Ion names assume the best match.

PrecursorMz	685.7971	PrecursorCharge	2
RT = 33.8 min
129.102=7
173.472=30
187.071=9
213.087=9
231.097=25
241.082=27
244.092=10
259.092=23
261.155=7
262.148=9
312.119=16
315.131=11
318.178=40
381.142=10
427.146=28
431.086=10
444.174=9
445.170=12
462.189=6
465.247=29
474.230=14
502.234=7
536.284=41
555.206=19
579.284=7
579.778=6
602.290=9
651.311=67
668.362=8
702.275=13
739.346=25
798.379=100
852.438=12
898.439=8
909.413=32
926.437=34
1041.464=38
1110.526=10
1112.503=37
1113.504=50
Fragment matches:
ion	m/z
y(2) +NK	261.155
y(3) +G	318.178
y(4) +F	465.247
y(5) +A	536.284
y(6) +D	651.311
y(7) +F	798.379
y(8) +Q	926.437
y(9) +D	1041.464
y(10) +A	1112.503
b(2) +EE	259.092
y(1)-H2O	129.102
y(8)-NH3	909.413
b(2)-H2O	241.082
b(3)-H2O	312.119
b(4)-H2O	427.146
b(5)-H2O	555.206
b(6)-H2O	702.275
a(2)	231.097
internal AD	187.071
internal DQ	244.092
internal ADQ	315.131
internal EADQ	444.174
y(10) isotope	1113.504
Possible peptides:
  EEADQFDAFGNK (prob. 0.99)
Elemental formula: C59H83N15O23 | Monoisotopic mass: 1369.5786 Da | Bonds covered: 9 of 11 | Source protein: Elongation factor 3 (tef3, B6K119) | Protein's organism: Schizosaccharomyces japonicus | Measured neutral mass: 1369.580 Da | Residues whose order the peaks leave open: N11-K12

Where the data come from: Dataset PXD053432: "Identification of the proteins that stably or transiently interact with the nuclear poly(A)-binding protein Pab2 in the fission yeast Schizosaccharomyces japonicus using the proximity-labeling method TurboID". Species sampled: Schizosaccharomyces japonicus. The study asks which proteins stably or transiently associate with the nuclear poly(A)-binding protein Pab2 in fission yeast Schizosaccharomyces japonicus, as part of work on Pab2's role in centromeric heterochromatin. Biotinylated proteins from a strain expressing Pab2-TurboID were compared with those from the untagged parental strain. Experimental condition: material: vegetative cells; genotype: Pab2-TurboID fusion; treatment: bait: Pab2-TurboID proximity labeling; extract: streptavidin enrichment of biotinylated proteins. Protein digestion was performed with trypsin. Spectra were recorded on Orbitrap Fusion using HCD fragmentation.